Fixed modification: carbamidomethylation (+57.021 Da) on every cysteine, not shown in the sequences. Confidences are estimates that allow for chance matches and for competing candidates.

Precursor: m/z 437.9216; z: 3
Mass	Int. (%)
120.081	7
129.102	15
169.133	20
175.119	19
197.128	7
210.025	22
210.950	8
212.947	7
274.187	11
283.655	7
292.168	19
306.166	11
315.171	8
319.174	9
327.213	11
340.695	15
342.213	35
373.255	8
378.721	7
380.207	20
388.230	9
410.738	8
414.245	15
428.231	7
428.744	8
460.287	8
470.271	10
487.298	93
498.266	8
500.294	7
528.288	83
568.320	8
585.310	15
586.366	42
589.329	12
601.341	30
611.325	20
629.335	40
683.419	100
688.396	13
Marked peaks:
* 169.133 = PV-CO internal
* 175.119 = y1
* 197.128 = PV internal
* 274.187 = y2
* 306.166 = b6-H2O++
* 315.171 = b6++
* 327.213 = b3
* 342.213 = y6++
* 373.255 = y3
* 414.245 = b4
* 470.271 = y4-NH3
* 487.298 = y4
* 500.294 = a5
* 528.288 = b5
* 586.366 = y5
* 601.341 = a6
* 611.325 = b6-H2O
* 629.335 = b6
* 683.419 = y6
Plausible peptides:
1. RLGSNTPVNVVR 99%
PTMs: none
Formula: C55H98N20O17
Calculated monoisotopic mass: 1310.7419 Da
Precursor error: +0.8 ppm
Intensity explained: 71%
Source protein: Small ribosomal subunit protein uS5 (rpsE, Q88XW9)
Precursor neutral mass: 1310.743 Da
Order not shown by the fragments: R1-G3

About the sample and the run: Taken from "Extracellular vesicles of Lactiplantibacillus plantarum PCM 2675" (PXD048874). The sample: organism: Lactiplantibacillus plantarum; strain: PCM 2675; material: extracellular vesicles; medium: MRS agar. Enzyme: trypsin. Note that the instrument was Q Exactive HF.